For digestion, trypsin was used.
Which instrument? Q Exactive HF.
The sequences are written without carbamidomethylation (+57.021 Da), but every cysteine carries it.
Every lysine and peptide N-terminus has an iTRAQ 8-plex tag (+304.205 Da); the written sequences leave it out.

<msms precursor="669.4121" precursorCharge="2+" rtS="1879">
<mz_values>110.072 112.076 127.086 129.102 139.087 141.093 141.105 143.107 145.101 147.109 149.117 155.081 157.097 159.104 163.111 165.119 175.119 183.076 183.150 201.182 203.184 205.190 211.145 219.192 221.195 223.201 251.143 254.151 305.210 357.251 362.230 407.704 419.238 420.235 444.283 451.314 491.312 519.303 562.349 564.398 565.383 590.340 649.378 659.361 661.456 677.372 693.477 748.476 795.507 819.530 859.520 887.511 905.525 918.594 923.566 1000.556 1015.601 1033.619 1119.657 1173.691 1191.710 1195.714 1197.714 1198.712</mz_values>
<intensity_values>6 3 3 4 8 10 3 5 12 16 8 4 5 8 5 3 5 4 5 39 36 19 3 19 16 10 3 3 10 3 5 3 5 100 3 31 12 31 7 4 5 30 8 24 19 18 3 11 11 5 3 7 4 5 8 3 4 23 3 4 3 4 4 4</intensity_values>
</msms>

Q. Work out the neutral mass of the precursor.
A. Neutral mass: 1336.810 Da; formula: (m/z − 1.00728) × 2.

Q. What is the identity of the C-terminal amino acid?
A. K, that is, lysine.

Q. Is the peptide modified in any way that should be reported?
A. No, none.

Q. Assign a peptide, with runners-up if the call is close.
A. DVASPLK
Confidence in the match: almost certain, 99%

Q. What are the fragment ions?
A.
ion	m/z
y1 +K	451.314
y2 +L	564.398
y3 +P	661.456
y4 +S	748.476
y5 +A	819.530
y6 +V	918.594
b1 +D	420.235
b2 +V	519.303
b3 +A	590.340
b4 +S	677.372
b6 +PL	887.511
b4-H2O	659.361
a2	491.312
a3	562.349
a4	649.378
cleaved tag	305.210

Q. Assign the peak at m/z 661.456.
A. mz=661.456; ion=y3; description=the last 3 residues (PLK), charge 1+

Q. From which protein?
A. Nucleoporin NUP188 (NUP188, A0A452EZI1), residues 66 to 72 (shared; other genes: 1).